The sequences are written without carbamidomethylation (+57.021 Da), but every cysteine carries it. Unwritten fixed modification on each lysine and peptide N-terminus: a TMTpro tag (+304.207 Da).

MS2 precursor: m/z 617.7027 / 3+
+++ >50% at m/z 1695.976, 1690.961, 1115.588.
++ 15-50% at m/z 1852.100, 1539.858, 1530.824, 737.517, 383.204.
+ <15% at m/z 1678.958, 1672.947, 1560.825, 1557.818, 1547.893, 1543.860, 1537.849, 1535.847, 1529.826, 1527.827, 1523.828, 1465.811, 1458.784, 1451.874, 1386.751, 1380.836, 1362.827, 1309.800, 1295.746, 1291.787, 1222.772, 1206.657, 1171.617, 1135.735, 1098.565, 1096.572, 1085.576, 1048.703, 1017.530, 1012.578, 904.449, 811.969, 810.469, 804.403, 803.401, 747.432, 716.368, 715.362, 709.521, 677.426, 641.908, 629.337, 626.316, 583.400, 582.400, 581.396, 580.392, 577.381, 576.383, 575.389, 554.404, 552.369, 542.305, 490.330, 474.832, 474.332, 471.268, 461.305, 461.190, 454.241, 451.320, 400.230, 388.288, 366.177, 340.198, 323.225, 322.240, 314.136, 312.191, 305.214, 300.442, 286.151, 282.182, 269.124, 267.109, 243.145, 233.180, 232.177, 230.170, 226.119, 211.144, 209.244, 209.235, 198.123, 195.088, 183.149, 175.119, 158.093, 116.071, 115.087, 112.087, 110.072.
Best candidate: KPLTSSSAAPQR
Confidence: 0.90
Alternatives: n/a
Modifications: only the fixed ones; Formula: C68[13C]14H141N19[15N]4O24; Theoretical neutral mass: 1850.0871 Da; Precursor error: -0.4 ppm; Share of listed intensity explained: 24%; Neutral mass: 1850.086 Da; Order not fixed by the main ion series: P10-Q11
What each peak is: {"112.087": "immonium R-17", "158.093": "y1-17", "175.119": "y1", "286.151": "y2-17", "305.214": "intact tag", "312.191": "int. PLT", "383.204": "y3-17", "400.230": "y3", "454.241": "y4-17", "471.268": "y4", "474.332": "b3^2", "542.305": "y5", "629.337": "y6", "709.521": "a1", "716.368": "y7", "737.517": "b1", "803.401": "y8", "904.449": "y9", "1017.530": "y10", "1048.703": "b4", "1096.572": "y11-18", "1135.735": "b5", "1222.772": "b6", "1291.787": "b7-18", "1309.800": "b7", "1362.827": "b8-18", "1380.836": "b8", "1451.874": "b9"}

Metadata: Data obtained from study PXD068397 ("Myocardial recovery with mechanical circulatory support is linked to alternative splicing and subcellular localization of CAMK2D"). Taxonomy: Homo sapiens. Digestion of the proteins employed trypsin. Run on Q Exactive HF-X. Fragment peaks have been charge-reduced to 1+ wherever their charge could be determined.